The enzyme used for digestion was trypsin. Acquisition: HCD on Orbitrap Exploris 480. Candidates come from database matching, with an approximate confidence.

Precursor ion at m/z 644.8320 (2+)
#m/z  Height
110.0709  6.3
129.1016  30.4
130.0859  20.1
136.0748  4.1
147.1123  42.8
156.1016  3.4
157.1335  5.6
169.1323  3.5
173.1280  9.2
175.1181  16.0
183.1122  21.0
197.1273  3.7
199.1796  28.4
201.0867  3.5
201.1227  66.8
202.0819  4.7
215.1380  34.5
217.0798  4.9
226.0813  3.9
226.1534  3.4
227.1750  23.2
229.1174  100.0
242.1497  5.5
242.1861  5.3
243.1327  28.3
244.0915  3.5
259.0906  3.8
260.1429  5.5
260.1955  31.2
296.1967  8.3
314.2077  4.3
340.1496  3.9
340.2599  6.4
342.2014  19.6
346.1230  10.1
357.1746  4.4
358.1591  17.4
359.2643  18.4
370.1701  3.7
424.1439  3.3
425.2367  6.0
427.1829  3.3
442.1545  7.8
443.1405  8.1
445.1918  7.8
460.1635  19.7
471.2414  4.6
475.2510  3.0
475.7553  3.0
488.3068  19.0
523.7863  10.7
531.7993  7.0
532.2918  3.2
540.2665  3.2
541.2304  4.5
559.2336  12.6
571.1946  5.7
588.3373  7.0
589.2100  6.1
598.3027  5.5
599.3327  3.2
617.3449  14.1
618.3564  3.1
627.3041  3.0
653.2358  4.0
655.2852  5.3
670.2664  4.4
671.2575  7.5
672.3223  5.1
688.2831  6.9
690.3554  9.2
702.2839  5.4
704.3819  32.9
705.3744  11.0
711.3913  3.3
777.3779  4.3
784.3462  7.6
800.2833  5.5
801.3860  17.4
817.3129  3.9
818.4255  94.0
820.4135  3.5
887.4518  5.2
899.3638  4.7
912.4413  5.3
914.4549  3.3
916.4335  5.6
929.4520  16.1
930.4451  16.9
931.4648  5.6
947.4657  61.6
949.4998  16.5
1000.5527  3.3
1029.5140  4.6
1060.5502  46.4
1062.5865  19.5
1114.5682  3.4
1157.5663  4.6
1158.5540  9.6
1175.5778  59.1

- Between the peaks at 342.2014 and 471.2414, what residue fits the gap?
  Taking the difference yields 129.0400, in agreement with glutamate (E), residue mass 129.0426.

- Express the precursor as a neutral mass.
  Taking the proton mass 1.00728 off the m/z and then multiplying by 2 gives 1287.649 Da.

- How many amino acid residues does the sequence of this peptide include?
  11 residues.

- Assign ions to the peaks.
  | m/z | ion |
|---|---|
| 147.1123 | y(1) +K |
| 260.1955 | y(2) +L |
| 359.2643 | y(3) +V |
| 488.3068 | y(4) +E |
| 617.3449 | y(5) +E |
| 704.3819 | y(6) +S |
| 818.4255 | y(7) +N |
| 947.4657 | y(8) +E |
| 1060.5502 | y(9) +L |
| 1175.5778 | y(10) +D |
| 229.1174 | b(2) +ID |
| 342.2014 | b(3) +L |
| 471.2414 | b(4) +E |
| 672.3223 | b(6) +NS |
| 129.1016 | y(1)-H2O |
| 130.0859 | y(1)-NH3 |
| 242.1861 | y(2)-H2O |
| 599.3327 | y(5)-H2O |
| 929.4520 | y(8)-H2O |
| 930.4451 | y(8)-NH3 |
| 1157.5663 | y(10)-H2O |
| 1158.5540 | y(10)-NH3 |
| 655.2852 | b(6)-NH3 |
| 201.1227 | a(2) |
| 314.2077 | a(3) |
| 202.0819 | int NS |
| 215.1380 | int LE-CO |
| 217.0798 | int SE |
| 226.0813 | int EN-H2O |
| 243.1327 | int LE |
| 244.0915 | int EN |
| 259.0906 | int EE |
| 340.1496 | int DLE-H2O |
| 346.1230 | int SEE |
| 357.1746 | int LEN |
| 358.1591 | int DLE |
| 445.1918 | int SEEV |
| 460.1635 | int ENSE |

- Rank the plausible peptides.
  IDLENSEEVLK
Match confidence: 0.99

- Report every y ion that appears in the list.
  y1, y2, y3, y4, y5, y6, y7, y8, y9 and y10.

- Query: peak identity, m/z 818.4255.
  The peak at m/z 818.4255 is assigned to y(7), which represents the last 7 residues (NSEEVLK), charge 1+.

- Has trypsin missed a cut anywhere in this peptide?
  None present.